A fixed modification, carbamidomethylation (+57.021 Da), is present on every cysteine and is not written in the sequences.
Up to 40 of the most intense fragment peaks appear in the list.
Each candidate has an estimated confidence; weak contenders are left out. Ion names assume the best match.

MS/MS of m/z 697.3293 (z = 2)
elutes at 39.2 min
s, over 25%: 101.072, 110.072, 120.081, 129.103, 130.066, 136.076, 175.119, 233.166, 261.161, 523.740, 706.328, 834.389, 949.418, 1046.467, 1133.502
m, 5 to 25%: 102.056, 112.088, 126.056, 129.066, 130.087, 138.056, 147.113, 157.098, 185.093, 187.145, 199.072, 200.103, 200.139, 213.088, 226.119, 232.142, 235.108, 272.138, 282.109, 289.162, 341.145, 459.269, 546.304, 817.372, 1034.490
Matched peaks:
y1 175.119
y2 289.162
y4 459.269
y5 546.304
y6 706.328
y7 834.389
y8 949.418
y9 1046.467
y9^2+ 523.740
y10 1133.502
b2 261.161
y2-NH3 272.138
a2 233.166
internal-SP-CO 157.098
internal-SP 185.093
internal-PD 213.088
internal-FS 235.108
internal-PDQ 341.145
imm. Q 101.072
imm. R-NH3 112.088
imm. F 120.081
Shortlist:
1) IFSPDQCSGINR - 99%
Modifications: only the fixed ones
Theoretical neutral mass: 1392.6456 Da
Explained intensity: 62%
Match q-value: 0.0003
Measured neutral mass: 1392.644 Da
Order taken from the database: I1-F2, G9-I10

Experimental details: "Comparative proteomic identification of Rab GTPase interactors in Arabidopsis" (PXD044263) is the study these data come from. The sample originates from Arabidopsis thaliana. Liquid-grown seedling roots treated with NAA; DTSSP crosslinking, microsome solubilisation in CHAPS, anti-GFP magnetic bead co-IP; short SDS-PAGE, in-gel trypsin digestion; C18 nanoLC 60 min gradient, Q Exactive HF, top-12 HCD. Proteins were subjected to digestion with trypsin.